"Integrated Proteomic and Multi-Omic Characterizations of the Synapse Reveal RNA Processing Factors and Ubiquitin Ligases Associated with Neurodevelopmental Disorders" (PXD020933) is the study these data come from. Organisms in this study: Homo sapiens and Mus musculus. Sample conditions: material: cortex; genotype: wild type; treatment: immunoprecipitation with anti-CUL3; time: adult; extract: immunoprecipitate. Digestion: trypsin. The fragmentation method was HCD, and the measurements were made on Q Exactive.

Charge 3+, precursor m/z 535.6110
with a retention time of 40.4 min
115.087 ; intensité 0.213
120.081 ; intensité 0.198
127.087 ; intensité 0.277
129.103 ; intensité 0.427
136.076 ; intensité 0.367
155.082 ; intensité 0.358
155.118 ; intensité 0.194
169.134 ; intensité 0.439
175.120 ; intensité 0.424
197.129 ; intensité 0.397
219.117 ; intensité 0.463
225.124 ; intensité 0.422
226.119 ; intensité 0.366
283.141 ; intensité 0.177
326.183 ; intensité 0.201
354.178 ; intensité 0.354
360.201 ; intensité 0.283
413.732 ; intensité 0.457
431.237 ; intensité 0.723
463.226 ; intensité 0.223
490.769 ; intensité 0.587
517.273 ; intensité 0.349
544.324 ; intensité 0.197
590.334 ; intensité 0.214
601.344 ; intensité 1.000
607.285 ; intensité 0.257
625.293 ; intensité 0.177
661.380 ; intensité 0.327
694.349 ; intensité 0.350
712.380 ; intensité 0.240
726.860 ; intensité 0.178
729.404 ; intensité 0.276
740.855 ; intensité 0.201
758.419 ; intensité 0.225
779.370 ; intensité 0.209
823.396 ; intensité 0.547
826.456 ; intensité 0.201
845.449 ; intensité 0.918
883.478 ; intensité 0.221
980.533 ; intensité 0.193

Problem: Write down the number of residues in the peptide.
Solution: 18 residues.

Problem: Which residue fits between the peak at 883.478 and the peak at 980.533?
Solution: gap=97.055; residue=proline (P); residue mass=97.053

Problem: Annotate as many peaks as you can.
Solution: [(127.09, "a2"), (155.08, "b2"), (175.12, "y1"), (226.12, "b3"), (283.14, "b4"), (360.20, "y3"), (413.73, "y8 2+"), (431.24, "y4"), (490.77, "y10 2+"), (544.32, "y5"), (601.34, "y6"), (607.29, "b8-H2O"), (625.29, "b8"), (712.38, "y7-NH3"), (729.40, "y7"), (779.37, "b10"), (826.46, "y8"), (883.48, "y9"), (980.53, "y10")]

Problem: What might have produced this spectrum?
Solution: GPAGSPGTPGPQGIAGQR, confident

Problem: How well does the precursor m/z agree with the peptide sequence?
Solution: Calculation gives m/z 535.6095, hence an error of +2.8 ppm.

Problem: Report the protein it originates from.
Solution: Collagen alpha-1(I) chain (Col1a1, P11087, Mus musculus), residues 930 to 947.

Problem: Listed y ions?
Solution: y1, y3, y4, y5, y6, y7, y8, y9 and y10.

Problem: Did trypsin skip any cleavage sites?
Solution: None.